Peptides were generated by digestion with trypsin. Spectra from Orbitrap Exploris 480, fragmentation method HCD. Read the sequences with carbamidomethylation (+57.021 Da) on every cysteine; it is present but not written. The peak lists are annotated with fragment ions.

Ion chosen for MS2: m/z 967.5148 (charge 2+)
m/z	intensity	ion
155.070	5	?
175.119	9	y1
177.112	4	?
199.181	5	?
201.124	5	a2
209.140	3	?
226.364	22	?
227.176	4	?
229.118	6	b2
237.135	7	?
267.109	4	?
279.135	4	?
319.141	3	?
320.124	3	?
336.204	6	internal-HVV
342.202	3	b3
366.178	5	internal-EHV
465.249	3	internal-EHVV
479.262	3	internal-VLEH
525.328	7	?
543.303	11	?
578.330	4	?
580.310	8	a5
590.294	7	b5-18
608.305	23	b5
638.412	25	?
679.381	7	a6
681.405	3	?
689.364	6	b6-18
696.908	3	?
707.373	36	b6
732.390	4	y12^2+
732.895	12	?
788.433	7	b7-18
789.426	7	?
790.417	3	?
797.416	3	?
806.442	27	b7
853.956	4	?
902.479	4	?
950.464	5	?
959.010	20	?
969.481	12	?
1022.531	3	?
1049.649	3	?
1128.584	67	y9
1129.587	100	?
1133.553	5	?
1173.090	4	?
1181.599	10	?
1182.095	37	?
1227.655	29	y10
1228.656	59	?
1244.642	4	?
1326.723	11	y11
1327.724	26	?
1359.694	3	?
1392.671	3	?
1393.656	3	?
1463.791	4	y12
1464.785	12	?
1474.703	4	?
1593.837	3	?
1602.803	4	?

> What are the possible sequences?
EVLEHVVPELNVQCLR
Confidence in the match: secure

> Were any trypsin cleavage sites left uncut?
Count: 0.

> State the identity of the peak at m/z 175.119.
Peak at m/z 175.119, assigned y1: the last residue (R), charge 1+.